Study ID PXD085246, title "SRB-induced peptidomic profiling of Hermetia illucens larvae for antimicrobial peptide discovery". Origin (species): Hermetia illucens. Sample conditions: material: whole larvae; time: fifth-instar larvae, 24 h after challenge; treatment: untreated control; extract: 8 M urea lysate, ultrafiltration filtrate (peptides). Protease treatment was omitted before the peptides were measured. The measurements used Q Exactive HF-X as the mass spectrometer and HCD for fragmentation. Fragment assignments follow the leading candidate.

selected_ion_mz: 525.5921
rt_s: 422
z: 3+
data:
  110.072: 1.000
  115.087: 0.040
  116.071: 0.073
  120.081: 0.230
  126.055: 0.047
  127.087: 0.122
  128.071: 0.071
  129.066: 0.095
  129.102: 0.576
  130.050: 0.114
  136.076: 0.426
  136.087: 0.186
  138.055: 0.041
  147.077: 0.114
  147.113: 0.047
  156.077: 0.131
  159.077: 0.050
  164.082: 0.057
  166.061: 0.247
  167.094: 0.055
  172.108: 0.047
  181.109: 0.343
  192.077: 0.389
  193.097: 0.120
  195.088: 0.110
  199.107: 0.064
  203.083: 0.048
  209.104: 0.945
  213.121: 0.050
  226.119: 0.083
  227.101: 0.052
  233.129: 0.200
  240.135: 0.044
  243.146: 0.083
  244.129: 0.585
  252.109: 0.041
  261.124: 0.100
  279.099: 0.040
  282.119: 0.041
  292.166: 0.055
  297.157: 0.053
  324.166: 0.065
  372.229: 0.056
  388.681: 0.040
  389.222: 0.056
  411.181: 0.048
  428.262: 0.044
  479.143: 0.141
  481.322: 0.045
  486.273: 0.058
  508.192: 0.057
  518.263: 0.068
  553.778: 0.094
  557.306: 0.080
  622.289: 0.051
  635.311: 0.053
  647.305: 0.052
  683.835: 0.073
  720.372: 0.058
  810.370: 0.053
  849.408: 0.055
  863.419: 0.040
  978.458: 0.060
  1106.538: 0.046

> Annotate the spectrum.
147.077 y1 | 244.129 y2 | 372.229 y3 | 486.273 y4 | 557.306 y5 | 720.372 y6 | 849.408 y7 | 978.458 y8 | 1106.538 y9 | 553.778 y9++ | 635.311 y10++ | 683.835 y11++ | 209.104 b2 | 129.066 y1-H2O | 130.050 y1-NH3 | 226.119 y2-H2O | 227.101 y2-NH3 | 181.109 a2 | 233.129 PY-CO internal | 243.146 NK internal | 261.124 PY internal | 292.166 YK internal | 389.222 PYK internal | 518.263 PYKE internal | 647.305 PYKEE internal | 810.370 PYKEEY internal | 110.072 imm H | 136.076 imm Y

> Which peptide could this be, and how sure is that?
1. AHPYKEEYANKPQ, near certain